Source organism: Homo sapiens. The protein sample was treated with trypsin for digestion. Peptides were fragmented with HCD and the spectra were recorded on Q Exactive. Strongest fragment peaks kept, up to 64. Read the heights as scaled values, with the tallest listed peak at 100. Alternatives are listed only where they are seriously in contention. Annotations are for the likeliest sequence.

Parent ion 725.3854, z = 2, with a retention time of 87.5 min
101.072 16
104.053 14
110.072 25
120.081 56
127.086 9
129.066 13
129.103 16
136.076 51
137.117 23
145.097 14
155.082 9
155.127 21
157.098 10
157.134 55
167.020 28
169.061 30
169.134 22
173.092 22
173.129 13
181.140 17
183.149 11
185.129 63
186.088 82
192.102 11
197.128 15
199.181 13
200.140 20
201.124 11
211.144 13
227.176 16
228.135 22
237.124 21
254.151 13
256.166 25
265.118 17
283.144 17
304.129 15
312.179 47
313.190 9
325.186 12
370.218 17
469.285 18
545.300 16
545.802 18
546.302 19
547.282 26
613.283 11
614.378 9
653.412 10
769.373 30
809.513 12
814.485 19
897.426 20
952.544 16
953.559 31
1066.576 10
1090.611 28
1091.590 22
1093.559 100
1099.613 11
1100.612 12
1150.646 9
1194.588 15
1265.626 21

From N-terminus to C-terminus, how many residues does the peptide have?
13 amino acid residues.

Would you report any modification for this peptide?
Yes. Mods: a heavy SILAC label on R13.

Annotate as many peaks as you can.
181.14: y1, 312.18: y2, 613.28: y4, 769.37: y6, 897.43: y7, 1093.56: y9, 547.28: y9++, 1194.59: y10, 1265.63: y11, 185.13: b2, 256.17: b3, 157.13: a2, 325.19: int(PVQ), 101.07: immonium Q, 104.05: immonium M

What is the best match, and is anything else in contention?
1. AIATPVQGVWDMR[+6.0201]	0.99

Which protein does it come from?
Protein argonaute-2 (AGO2, Q9UKV8), residues 426 to 438.

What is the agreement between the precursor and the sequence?
The calculated value is m/z 725.3844, and the resulting error is +1.4 ppm.

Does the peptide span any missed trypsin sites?
There are none.